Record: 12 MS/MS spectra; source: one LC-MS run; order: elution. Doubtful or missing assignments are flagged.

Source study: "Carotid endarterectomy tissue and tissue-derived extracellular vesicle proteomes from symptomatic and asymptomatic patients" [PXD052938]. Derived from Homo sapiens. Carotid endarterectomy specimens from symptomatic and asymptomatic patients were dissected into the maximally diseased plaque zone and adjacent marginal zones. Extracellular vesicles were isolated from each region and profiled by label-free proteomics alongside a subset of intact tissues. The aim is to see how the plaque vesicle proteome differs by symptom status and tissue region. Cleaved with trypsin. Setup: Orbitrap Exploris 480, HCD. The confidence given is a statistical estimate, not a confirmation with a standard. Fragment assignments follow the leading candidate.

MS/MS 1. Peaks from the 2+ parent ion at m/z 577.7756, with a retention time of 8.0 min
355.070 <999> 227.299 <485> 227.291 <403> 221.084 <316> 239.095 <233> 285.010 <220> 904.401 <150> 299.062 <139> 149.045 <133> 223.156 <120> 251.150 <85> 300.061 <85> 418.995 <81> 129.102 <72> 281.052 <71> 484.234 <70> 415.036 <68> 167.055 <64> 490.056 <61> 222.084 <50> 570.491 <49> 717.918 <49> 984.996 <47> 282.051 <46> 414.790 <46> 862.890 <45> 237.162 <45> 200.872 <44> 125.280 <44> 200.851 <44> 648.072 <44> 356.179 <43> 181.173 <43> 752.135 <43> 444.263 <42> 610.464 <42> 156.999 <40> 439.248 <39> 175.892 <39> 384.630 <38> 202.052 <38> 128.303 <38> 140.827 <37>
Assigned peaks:
223.156 → a2
251.150 → b2
904.401 → y7
Proposed sequence: IHIEENEDR
ID confidence: weak, 60%

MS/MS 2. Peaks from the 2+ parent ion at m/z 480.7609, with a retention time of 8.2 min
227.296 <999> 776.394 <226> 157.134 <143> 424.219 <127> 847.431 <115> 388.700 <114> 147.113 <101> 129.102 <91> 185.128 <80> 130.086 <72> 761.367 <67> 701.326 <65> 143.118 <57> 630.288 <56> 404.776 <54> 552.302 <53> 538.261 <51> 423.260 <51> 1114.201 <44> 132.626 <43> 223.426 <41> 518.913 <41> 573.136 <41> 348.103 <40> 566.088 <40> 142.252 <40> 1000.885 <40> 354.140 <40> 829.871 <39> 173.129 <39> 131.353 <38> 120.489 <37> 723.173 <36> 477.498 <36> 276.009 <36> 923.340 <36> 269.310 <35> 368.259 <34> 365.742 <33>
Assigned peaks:
129.102 → y1-18
130.086 → y1-17
147.113 → y1
157.134 → a2
185.128 → b2
354.140 → internal-SHE
388.700 → y6^2+
423.260 → y3
424.219 → y7^2+
538.261 → b5
552.302 → y4
701.326 → b6
776.394 → y6
847.431 → y7
Proposed sequence: LASHEYLK
ID confidence: very strong, 99%
Monoisotopic mass: 959.5076 Da
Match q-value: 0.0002
Stretches of unproven order: S3-H4

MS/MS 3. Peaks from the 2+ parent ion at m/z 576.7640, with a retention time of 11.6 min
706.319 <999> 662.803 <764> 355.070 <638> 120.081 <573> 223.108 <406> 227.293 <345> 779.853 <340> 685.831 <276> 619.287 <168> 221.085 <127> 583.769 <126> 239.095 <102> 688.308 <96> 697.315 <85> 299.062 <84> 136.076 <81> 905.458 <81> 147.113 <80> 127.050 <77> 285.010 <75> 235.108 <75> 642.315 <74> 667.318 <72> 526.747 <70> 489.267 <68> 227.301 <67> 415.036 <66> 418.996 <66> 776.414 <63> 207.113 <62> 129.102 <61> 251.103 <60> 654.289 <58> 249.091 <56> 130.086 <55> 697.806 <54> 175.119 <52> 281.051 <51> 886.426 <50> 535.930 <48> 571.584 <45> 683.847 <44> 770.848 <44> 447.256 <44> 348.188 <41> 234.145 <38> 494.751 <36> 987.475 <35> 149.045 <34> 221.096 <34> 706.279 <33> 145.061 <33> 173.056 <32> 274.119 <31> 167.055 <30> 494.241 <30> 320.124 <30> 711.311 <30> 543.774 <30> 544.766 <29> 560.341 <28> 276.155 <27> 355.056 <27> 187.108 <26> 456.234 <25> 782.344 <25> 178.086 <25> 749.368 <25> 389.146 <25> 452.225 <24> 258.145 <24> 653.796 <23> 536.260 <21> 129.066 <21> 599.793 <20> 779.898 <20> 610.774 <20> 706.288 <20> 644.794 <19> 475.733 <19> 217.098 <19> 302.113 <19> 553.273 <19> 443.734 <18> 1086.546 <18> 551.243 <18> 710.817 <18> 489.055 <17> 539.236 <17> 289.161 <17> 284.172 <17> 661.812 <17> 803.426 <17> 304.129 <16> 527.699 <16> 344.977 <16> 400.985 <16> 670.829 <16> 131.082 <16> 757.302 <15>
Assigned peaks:
129.102 → y1-18
130.086 → y1-17
147.113 → y1
234.145 → y2
348.188 → y3
443.734 → y8-64^2+
447.256 → y4
475.733 → y8^2+
544.766 → precursor-64^2+
560.341 → y5
706.279 → b6
803.426 → y7
Proposed sequence: SDM(ox)DQIVNSK
ID confidence: strong, 90%
Monoisotopic mass: 1151.5129 Da
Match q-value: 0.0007
Stretches of unproven order: S1-D2, D4-Q5
Apparently also in the isolation window: GDFSSANNRDNTYNR/3 at m/z 577.59, with b2 173.056, y1 175.119, y2 289.161, b3 320.124, y3 452.225, y4 553.273, y5 667.318, y6 782.344

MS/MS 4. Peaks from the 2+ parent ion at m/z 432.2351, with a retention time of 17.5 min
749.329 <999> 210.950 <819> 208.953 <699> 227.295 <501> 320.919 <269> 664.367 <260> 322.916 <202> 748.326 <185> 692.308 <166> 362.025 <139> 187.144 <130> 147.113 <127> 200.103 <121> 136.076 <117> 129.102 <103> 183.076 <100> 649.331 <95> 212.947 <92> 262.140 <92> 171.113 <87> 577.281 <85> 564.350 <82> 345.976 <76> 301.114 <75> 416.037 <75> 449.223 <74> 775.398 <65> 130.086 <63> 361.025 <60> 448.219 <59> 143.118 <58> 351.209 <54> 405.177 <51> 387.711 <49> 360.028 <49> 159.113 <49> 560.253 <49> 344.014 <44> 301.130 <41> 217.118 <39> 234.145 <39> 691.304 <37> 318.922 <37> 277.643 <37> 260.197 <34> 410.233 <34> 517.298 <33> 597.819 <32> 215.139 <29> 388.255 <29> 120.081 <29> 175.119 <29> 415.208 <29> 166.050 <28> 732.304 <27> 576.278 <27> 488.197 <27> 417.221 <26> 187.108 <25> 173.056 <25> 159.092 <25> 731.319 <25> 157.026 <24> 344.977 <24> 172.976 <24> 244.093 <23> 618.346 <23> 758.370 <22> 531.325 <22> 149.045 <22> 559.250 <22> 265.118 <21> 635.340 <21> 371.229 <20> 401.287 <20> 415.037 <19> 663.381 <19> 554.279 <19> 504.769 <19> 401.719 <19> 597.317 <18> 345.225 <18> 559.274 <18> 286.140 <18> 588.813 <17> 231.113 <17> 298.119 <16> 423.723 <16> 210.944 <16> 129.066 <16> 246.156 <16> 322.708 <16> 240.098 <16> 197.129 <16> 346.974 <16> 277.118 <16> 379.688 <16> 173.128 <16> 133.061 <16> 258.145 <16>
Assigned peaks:
120.081 → imm. F
129.102 → y1-18
130.086 → y1-17
147.113 → y1
183.076 → b2-17
200.103 → b2
260.197 → y2
371.229 → y3-17
387.711 → y6-18^2+
388.255 → y3
423.723 → precursor-17^2+
517.298 → y4
664.367 → y5
775.398 → y6-17
Proposed sequence: AQFEQLK
ID confidence: moderate, 80%

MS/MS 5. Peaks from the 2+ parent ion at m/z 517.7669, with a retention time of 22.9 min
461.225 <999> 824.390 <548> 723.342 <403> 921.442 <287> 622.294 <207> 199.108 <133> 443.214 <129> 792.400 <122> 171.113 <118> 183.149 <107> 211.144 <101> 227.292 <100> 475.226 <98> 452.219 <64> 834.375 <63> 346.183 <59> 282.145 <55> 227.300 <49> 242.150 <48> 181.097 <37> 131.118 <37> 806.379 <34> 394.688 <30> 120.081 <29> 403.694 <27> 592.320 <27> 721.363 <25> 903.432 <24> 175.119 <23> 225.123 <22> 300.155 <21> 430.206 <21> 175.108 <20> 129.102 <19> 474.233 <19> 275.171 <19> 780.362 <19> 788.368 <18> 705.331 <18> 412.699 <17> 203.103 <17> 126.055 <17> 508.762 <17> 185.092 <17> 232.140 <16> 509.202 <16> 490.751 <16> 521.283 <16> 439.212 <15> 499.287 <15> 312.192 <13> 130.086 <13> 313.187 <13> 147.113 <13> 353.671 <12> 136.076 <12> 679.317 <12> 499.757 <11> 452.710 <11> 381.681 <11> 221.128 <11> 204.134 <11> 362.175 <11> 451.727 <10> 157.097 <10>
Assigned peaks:
120.081 → imm. F
171.113 → internal-PT-28
175.108 → internal-TT-28
175.119 → y1
181.097 → internal-PT-18
183.149 → a2
185.092 → internal-TT-18
199.108 → internal-PT
203.103 → internal-TT
211.144 → b2
232.140 → y2
282.145 → internal-PTT-18
300.155 → internal-PTT
312.192 → b3
346.183 → y3
362.175 → y6^2+
403.694 → y7-18^2+
412.699 → y7^2+
452.219 → y8-18^2+
452.710 → y8-17^2+
461.225 → y8^2+
475.226 → y4
508.762 → precursor-18^2+
622.294 → y5
705.331 → y6-18
723.342 → y6
806.379 → y7-18
824.390 → y7
903.432 → y8-18
921.442 → y8
Proposed sequence: IPTTFENGR
ID confidence: very strong, 99%
Monoisotopic mass: 1033.5193 Da
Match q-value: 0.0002
Stretches of unproven order: none

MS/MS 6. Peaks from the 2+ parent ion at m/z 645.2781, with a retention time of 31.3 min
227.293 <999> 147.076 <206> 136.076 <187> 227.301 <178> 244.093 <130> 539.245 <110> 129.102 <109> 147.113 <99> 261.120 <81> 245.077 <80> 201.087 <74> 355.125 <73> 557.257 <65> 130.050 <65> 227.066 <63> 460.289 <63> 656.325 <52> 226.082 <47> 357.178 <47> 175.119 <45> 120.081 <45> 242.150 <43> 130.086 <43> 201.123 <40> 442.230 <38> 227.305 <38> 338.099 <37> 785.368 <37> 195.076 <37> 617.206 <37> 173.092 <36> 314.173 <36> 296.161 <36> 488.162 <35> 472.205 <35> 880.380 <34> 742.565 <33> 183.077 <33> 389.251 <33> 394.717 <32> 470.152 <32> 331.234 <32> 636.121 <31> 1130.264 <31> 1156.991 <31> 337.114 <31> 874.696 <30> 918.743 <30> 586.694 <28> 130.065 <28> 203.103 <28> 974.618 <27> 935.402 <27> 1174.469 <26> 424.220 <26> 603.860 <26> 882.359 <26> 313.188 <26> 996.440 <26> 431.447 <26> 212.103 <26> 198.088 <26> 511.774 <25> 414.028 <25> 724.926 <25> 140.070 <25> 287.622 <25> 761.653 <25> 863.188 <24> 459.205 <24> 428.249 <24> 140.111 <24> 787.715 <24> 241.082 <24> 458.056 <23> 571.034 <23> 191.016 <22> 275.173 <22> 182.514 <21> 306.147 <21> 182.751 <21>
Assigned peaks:
130.050 → y1-17
147.076 → y1
173.092 → a2
183.077 → b2-18
201.087 → b2
244.093 → y2-17
261.120 → y2
296.161 → b3-18
313.188 → internal-ALQ
314.173 → b3
357.178 → internal-LQD
424.220 → b4-18
442.230 → b4
472.205 → internal-QDVE
488.162 → y4-17
539.245 → b5-18
557.257 → b5
617.206 → y5-17
656.325 → b6
785.368 → b7
Proposed sequence: EALQDVEDENQ
ID confidence: very strong, 99%
Monoisotopic mass: 1288.5419 Da
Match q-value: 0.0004
Stretches of unproven order: E1-A2, D8-E9

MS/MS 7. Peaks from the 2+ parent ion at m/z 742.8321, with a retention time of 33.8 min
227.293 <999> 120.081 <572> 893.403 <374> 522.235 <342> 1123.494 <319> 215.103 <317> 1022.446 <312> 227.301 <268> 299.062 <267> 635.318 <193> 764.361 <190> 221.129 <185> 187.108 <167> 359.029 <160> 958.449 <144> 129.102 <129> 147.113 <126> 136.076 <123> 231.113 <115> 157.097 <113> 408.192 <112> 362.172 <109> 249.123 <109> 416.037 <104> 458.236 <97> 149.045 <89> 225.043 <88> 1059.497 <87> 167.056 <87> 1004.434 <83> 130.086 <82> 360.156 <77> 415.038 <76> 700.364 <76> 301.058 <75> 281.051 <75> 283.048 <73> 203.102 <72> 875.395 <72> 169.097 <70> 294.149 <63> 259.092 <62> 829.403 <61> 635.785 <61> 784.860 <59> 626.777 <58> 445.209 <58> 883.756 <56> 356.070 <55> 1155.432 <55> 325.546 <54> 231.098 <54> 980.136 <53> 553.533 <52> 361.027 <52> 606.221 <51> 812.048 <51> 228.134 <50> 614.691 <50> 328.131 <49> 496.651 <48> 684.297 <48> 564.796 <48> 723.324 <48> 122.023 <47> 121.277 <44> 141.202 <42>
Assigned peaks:
120.081 → imm. F
129.102 → y1-18
130.086 → y1-17
147.113 → y1
187.108 → a2
203.102 → internal-TE-28
215.103 → b2
221.129 → internal-FT-28
228.134 → internal-IN
231.098 → internal-TE
231.113 → internal-FT-18
249.123 → internal-FT
259.092 → internal-EE
294.149 → y2
362.172 → b3
408.192 → y3
445.209 → b4-18
458.236 → y4-64
522.235 → y4
626.777 → y10-18^2+
635.318 → y5
635.785 → y10^2+
684.297 → y11-18^2+
700.364 → y6-64
764.361 → y6
829.403 → y7-64
875.395 → y7-18
893.403 → y7
958.449 → y8-64
1004.434 → y8-18
1022.446 → y8
1059.497 → y9-64
1123.494 → y9
Proposed sequence: VDFTEEEINNM(ox)K
ID confidence: very strong, 99%
Monoisotopic mass: 1483.6501 Da
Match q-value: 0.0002
Stretches of unproven order: V1-D2

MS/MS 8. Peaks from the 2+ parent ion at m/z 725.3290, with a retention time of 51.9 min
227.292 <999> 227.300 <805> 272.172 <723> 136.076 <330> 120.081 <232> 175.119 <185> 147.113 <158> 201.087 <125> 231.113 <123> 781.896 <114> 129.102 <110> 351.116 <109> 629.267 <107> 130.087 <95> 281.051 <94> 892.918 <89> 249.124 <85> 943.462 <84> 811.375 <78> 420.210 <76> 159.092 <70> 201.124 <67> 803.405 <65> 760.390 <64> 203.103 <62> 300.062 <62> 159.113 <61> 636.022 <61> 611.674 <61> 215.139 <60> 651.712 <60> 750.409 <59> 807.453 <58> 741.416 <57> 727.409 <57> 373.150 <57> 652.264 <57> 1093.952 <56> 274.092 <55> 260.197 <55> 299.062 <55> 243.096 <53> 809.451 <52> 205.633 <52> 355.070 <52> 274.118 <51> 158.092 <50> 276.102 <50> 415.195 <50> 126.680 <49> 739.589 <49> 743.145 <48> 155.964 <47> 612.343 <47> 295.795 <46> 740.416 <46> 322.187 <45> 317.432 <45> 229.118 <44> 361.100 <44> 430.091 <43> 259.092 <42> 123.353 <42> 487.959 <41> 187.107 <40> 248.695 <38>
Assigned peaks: none made
Proposed sequence: no reliable match

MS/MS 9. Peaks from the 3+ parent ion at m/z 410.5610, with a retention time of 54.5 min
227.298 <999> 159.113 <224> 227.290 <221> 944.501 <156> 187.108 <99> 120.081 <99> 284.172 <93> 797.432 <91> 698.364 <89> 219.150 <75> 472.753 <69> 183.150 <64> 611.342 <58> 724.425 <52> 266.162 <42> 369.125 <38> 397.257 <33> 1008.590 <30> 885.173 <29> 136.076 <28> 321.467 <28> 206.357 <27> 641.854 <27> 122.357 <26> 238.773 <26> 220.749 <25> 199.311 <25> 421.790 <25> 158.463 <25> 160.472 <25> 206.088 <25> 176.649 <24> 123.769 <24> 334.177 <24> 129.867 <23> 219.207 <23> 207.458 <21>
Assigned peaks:
120.081 → imm. F
159.113 → a2
187.108 → b2
266.162 → y2-18
284.172 → y2
334.177 → internal-SVF
397.257 → y3
472.753 → y7^2+
698.364 → y5
797.432 → y6
944.501 → y7
Proposed sequence: VSVFVDWIHK
ID confidence: very strong, 99%
Monoisotopic mass: 1228.6604 Da
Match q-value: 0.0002
Stretches of unproven order: V1-S2, D6-W7, H9-K10

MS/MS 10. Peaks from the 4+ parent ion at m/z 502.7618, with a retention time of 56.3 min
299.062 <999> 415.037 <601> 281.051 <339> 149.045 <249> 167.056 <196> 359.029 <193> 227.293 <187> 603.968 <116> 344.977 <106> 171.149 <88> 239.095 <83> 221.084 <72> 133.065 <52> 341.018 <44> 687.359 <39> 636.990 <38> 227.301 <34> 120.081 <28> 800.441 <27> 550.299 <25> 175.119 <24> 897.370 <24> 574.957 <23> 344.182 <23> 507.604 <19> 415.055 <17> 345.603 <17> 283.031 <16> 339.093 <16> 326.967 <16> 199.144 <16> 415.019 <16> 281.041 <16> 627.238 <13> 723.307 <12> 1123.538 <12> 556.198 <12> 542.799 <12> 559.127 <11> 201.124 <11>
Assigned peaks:
120.081 → imm. F
171.149 → a2
175.119 → y1
199.144 → b2
344.182 → y5^2+
507.604 → y13^3+
542.799 → y9^2+
550.299 → y4
574.957 → y15^3+
603.968 → y16^3+
636.990 → y17^3+
687.359 → y5
800.441 → y6
Proposed sequence: VVSSDHEAVNGILHFIDR
ID confidence: strong, 90%
Monoisotopic mass: 2007.0174 Da
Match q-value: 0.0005
Stretches of unproven order: S4-D5, H6-V9, N10-I12, F15-D17

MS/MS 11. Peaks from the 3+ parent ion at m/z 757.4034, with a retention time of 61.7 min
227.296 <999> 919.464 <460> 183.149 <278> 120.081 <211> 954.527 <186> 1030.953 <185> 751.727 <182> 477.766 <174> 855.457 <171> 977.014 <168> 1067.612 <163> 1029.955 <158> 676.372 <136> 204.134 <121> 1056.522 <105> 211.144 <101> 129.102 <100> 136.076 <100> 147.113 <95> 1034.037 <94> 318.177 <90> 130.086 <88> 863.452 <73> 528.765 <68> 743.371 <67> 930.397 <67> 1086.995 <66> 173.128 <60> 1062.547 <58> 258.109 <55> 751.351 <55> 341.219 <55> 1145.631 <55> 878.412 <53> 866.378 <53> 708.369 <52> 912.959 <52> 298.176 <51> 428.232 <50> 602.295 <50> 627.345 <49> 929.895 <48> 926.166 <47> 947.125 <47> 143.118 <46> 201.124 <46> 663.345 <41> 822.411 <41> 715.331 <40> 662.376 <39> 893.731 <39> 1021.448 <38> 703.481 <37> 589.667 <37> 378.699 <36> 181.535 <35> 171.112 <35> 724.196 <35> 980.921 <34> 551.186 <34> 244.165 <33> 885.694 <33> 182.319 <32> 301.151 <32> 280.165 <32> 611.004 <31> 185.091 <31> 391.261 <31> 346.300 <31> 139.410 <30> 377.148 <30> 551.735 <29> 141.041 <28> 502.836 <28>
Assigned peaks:
120.081 → imm. F
129.102 → y1-18
130.086 → y1-17
136.076 → imm. Y
147.113 → y1
204.134 → y2
301.151 → y3-17
318.177 → y3
378.699 → b6^2+
428.232 → b7^2+
477.766 → b8^2+
528.765 → y9^2+
602.295 → y10^2+
627.345 → b5
676.372 → b11^2+
708.369 → y6
751.727 → precursor-17^3+
822.411 → y7
855.457 → b7
863.452 → b14^2+
919.464 → y8
954.527 → b8
977.014 → b16^2+
1034.037 → b17^2+
1056.522 → y9
1062.547 → b18^2+
1067.612 → b9
Proposed sequence: RDLEIEVVLFHPNYNINGK
ID confidence: very strong, 99%
Monoisotopic mass: 2269.1855 Da
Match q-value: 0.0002
Stretches of unproven order: R1-I5, N15-I16

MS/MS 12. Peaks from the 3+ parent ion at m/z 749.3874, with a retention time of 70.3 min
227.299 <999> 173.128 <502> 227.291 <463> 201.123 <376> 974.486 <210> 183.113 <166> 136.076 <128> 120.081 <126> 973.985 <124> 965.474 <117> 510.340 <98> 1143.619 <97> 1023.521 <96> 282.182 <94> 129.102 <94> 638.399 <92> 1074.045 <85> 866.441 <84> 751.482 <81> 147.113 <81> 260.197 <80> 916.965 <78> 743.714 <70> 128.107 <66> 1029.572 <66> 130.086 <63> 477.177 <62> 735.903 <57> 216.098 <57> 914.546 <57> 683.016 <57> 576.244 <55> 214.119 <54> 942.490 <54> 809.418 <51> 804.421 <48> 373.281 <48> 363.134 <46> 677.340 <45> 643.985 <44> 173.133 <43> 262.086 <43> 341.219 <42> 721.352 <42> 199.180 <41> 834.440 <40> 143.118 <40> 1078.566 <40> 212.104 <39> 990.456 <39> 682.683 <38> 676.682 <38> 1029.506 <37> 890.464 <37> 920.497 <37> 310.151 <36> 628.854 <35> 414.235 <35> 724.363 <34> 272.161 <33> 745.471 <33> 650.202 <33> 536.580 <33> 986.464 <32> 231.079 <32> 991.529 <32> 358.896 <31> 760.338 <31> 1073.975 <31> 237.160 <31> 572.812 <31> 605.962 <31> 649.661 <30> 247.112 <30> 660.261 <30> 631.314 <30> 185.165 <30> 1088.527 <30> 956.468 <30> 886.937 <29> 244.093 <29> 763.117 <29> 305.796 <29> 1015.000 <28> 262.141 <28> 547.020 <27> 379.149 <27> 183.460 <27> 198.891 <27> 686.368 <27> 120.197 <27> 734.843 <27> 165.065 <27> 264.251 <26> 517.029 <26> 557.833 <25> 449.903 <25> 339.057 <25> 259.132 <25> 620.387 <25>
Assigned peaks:
129.102 → y1-18
130.086 → y1-17
136.076 → imm. Y
147.113 → y1
173.128 → a2
183.113 → b2-18
201.123 → b2
214.119 → internal-VN
216.098 → internal-NT
247.112 → internal-M(ox)V
260.197 → y2
262.086 → internal-NM(ox)
282.182 → b3-18
363.134 → internal-TNM(ox)
373.281 → y3
414.235 → b4
477.177 → internal-NTNM(ox)
510.340 → y4
628.854 → y10^2+
638.399 → y5
649.661 → y16^3+
682.683 → y17^3+
683.016 → y17^3+ 13C
686.368 → y11^2+
735.903 → y12^2+
743.714 → precursor-17^3+
751.482 → y6
809.418 → y13^2+
834.440 → y14-64^2+
866.441 → y14^2+
914.546 → y7
916.965 → y15^2+
965.474 → y16-17^2+
973.985 → y16^2+
974.486 → y16^2+ 13C
990.456 → b9
1015.000 → y17-17^2+
1023.521 → y17^2+
1029.572 → y8
1074.045 → y18^2+
1143.619 → y9
Proposed sequence: VTVNTNM(ox)VDLNDYLQHILK
ID confidence: very strong, 99%
Monoisotopic mass: 2245.1413 Da
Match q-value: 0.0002
Stretches of unproven order: none